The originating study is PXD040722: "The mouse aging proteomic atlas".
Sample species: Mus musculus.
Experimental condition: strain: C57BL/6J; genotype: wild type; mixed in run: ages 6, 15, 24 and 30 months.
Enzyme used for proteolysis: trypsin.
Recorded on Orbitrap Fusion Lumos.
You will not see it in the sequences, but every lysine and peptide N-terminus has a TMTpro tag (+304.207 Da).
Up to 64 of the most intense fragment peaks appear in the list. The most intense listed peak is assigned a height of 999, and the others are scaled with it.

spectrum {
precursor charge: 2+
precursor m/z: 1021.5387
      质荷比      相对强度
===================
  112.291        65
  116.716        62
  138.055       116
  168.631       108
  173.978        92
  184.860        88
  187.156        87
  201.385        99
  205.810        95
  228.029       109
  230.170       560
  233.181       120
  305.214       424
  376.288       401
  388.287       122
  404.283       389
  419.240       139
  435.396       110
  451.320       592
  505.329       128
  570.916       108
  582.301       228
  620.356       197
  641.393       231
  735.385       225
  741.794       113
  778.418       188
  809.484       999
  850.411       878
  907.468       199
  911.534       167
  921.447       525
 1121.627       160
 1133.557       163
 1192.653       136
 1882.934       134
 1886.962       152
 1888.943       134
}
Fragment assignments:
- y1 +K, 451.32
- y2 +W[Trp->Kynurenin], 641.39
- y4 +PA, 809.48
- y7 +PNT, 1121.63
- y8 +A, 1192.65
- b1 +V, 404.28
- b2 +T, 505.33
- b3 +D, 620.36
- b4 +D, 735.39
- b5 +D, 850.41
- b6 +A, 921.45
- a1, 376.29
- intact tag, 305.21
ID: VTDDDAPNTPAW[Trp->Kynurenin]K, 90%
Mods: oxidation to kynurenine on W12; Molecular formula: C77[13C]14H142N18[15N]4O30; Calculated monoisotopic mass: 2041.0613 Da; Share of listed intensity explained: 60%; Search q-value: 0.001; Protein: Cadherin-1 (Cdh1, P09803); Precursor neutral mass: 2041.063 Da; Stretches of unproven order: P7-T9, P10-A11